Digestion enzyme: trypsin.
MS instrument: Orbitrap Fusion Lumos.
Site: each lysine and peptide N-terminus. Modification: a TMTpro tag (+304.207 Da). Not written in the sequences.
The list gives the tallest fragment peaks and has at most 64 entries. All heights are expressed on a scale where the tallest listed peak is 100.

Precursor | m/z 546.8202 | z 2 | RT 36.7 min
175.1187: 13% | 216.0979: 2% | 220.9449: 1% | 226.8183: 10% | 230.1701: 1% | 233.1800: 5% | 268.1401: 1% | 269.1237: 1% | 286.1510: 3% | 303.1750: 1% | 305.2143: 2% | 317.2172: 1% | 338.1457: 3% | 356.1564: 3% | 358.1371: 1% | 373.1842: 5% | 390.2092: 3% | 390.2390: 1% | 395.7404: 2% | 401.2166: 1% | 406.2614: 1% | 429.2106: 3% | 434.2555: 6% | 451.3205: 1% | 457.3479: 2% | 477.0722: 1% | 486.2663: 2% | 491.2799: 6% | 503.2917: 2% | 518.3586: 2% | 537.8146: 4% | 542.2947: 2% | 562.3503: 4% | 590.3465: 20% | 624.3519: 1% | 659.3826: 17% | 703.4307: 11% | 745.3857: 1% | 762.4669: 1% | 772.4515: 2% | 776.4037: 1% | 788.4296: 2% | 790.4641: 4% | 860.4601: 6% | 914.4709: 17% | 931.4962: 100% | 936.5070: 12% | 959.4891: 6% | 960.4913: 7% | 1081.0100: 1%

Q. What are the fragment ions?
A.
175.1187 → y1
303.1750 → y2
390.2092 → y3
503.2917 → y4
659.3826 → y6
434.2555 → b1
491.2799 → b2
590.3465 → b3
703.4307 → b4
790.4641 → b5
286.1510 → y2-NH3
373.1842 → y3-NH3
486.2663 → y4-NH3
772.4515 → b5-H2O
406.2614 → a1
562.3503 → a3
762.4669 → a5
537.8146 → parent-H2O^2
305.2143 → tag ion

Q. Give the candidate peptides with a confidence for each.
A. Q[+0.9840]GVISQR (high)

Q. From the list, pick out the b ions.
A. b1, b2, b3, b4 and b5.

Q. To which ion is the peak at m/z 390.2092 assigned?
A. You are looking at y3 at m/z 390.2092, which corresponds to the last 3 residues (SQR), charge 1+.

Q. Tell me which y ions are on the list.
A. y1, y2, y3, y4 and y6.